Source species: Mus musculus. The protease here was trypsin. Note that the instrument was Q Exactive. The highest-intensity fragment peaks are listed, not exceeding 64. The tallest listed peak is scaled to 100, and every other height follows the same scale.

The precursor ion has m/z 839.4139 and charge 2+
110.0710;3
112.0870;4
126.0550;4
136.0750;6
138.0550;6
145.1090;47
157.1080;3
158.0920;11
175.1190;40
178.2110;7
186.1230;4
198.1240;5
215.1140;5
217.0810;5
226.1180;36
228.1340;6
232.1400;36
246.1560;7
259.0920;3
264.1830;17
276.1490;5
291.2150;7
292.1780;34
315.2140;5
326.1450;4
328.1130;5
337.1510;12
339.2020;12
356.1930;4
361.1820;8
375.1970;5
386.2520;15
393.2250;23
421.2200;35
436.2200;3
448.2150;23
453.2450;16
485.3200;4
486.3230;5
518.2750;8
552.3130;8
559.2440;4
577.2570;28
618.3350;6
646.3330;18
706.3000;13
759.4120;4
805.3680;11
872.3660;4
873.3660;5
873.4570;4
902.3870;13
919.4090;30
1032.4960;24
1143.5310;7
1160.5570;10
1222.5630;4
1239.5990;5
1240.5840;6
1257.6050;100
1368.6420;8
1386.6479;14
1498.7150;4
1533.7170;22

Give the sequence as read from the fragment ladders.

A neutral mass of 1676.813 Da follows from the precursor at m/z 839.4139 with charge 2+.

y series from the C-terminal end, starting value H2O + H+ (19.018):
y1 175.1190: +156.1012 = R
y2 232.1400: +57.0210 = G
y3 361.1820: +129.0420 = E
y4 448.2150: +87.0330 = S
y5 577.2570: +129.0420 = E
y6 706.3000: +129.0430 = E
y7 805.3680: +99.0680 = V
y8 919.4090: +114.0410 = N
y9 1032.4960: +113.0870 = L/I
y10 1160.5570: +128.0610 = Q
y11 1257.6050: +97.0480 = P
y12 1386.6479: +129.0429 = E
Interval from the last y ion to the full peptide (MH+): 291.17 = F with the terminal +144.10

b ions read from the N-terminal end; the starting point is a proton (1.007):
b1 292.1780: +291.1707 = F with the terminal +144.10
b2 421.2200: +129.0420 = E
b3 518.2750: +97.0550 = P
b4 646.3330: +128.0580 = Q
b5 759.4120: +113.0790 = L/I
b6 873.4570: +114.0450 = N

The peptide comes out as [iTRAQ4plex]-FEPQINVEESEGR, calculated mass 1676.813 Da. Caveat: nothing in these steps tells L from I.

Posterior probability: 99%
Annotation: 175.1190 -> y1; 232.1400 -> y2; 361.1820 -> y3; 448.2150 -> y4; 577.2570 -> y5; 706.3000 -> y6; 805.3680 -> y7; 919.4090 -> y8; 1032.4960 -> y9; 1160.5570 -> y10; 1257.6050 -> y11; 1386.6479 -> y12; 292.1780 -> b1; 421.2200 -> b2; 518.2750 -> b3; 646.3330 -> b4; 759.4120 -> b5; 873.4570 -> b6; 157.1080 -> y1-H2O; 158.0920 -> y1-NH3; 215.1140 -> y2-NH3; 559.2440 -> y5-H2O; 902.3870 -> y8-NH3; 1143.5310 -> y10-NH3; 1239.5990 -> y11-H2O; 1240.5840 -> y11-NH3; 1368.6420 -> y12-H2O; 264.1830 -> a1; 393.2250 -> a2; 618.3350 -> a4; 198.1240 -> internal-PQ-CO; 217.0810 -> internal-ES; 226.1180 -> internal-PQ; 228.1340 -> internal-IN; 259.0920 -> internal-EE; 339.2020 -> internal-PQI; 356.1930 -> internal-QIN; 453.2450 -> internal-PQIN; 552.3130 -> internal-PQINV; 112.0870 -> imm. R-NH3; 145.1090 -> tag ion